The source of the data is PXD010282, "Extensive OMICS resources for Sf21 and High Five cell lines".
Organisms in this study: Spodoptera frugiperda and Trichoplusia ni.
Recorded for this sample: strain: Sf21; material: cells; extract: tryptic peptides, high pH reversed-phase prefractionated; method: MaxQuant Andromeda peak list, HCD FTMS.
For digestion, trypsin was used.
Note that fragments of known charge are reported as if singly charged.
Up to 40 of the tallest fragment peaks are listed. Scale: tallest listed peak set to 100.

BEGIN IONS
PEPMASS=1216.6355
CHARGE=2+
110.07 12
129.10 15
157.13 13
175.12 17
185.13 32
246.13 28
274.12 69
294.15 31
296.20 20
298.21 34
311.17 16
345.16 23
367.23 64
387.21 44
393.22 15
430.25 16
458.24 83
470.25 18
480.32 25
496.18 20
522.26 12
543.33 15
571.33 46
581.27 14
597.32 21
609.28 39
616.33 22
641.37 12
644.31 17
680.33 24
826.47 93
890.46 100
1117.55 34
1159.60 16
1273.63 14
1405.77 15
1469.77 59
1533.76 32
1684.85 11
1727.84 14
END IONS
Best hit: AIIC[Carbamidomethyl]IITNPVNSM[Oxidation]VPIASEVM[Oxidation]K (high)
Formula: C105H182N26O33S3
Precursor error: +1.6 ppm
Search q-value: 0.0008
Residues whose order the peaks leave open: A1-I2, I6-N8, P9-V14, P15-I16, A17-S18, M21-K22
Explained peaks:
| m/z | ion |
|---|---|
| 294.15 | y2 |
| 393.22 | y3 |
| 522.26 | y4 |
| 680.33 | y6 |
| 890.46 | y8 |
| 1533.76 | y14 |
| 185.13 | b2 |
| 298.21 | b3 |
| 458.24 | b4 |
| 571.33 | b5 |
| 129.10 | y1-H2O |
| 616.33 | y6-CH4SO |
| 826.47 | y8-CH4SO |
| 1159.60 | y11-CH4SO |
| 1469.77 | y14-CH4SO |
| 1684.85 | y16-CH4SO |
| 157.13 | a2 |
| 430.25 | a4 |
| 543.33 | a5 |
| 311.17 | internal-NPV |
| 387.21 | internal-IIC[Carbamidomethyl] |
| 597.32 | internal-PIASEV |
| 644.31 | internal-PVNSM[Oxidation]V |